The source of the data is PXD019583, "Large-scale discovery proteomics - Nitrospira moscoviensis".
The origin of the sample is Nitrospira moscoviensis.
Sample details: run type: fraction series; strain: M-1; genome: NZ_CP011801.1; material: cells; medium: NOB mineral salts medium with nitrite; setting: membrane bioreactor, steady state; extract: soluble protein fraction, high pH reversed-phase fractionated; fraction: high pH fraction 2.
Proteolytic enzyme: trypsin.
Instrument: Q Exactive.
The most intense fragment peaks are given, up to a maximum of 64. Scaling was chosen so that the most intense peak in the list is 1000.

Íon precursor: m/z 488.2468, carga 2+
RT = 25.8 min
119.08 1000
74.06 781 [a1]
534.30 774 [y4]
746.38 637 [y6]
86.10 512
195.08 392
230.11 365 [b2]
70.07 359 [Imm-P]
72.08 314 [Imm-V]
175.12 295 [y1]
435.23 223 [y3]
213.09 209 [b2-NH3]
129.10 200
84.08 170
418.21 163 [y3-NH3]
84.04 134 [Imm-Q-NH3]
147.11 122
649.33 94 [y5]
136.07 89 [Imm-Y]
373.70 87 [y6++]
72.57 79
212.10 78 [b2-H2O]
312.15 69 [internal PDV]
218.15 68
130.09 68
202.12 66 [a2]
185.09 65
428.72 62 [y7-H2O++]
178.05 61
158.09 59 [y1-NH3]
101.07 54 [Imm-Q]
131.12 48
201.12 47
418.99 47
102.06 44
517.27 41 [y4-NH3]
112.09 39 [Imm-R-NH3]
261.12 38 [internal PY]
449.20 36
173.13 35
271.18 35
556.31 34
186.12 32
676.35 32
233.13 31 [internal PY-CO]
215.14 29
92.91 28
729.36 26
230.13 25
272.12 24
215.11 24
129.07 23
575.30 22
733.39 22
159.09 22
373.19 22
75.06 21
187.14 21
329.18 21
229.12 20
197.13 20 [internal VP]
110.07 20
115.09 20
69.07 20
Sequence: TQPDVPYR
Confidence: near certain, 99%
Elemental formula: C43H66N12O14
Mass error: -3.2 ppm
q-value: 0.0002
Protein: Uncharacterized protein (NITMOv2_0686, A0A0K2G937)
Observed mass: 974.479 Da